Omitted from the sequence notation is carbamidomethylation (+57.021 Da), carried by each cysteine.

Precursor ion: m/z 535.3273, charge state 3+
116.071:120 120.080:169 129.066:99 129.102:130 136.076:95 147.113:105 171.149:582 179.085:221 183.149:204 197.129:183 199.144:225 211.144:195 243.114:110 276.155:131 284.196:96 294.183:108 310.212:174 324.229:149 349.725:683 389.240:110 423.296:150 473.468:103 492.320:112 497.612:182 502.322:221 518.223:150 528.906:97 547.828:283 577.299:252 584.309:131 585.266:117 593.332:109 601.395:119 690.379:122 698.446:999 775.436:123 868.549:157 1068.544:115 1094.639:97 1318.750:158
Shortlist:
1. VVPTLPEGLPVLLEK | confident, 99%
Formula: C76H130N16O21 | Theoretical neutral mass: 1602.9596 Da | Error: +0.3 ppm | Backbone bonds with an ion: 9 of 14 | Order taken from the database: P3-L5, P6-E7, G8-L9
Peaks accounted for: 147.113 is y1+ | 276.155 is y2+ | 389.240 is y3+ | 502.322 is y4+ | 601.395 is y5+ | 698.446 is y6+ | 349.725 is y6++ | 868.549 is y8+ | 1094.639 is y10+ | 547.828 is y10++ | 199.144 is b2+ | 129.102 is y1-H2O+ | 492.320 is b5-H2O+ | 775.436 is b8-H2O+ | 171.149 is a2+ | 183.149 is LP-CO internal | 197.129 is VP internal | 211.144 is LP internal | 310.212 is LPV internal | 423.296 is LPVL internal | 593.332 is PEGLPV internal

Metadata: Conditions of this sample: run type: standard. MS/MS fragmentation: HCD. Sample: chemically synthesised peptides.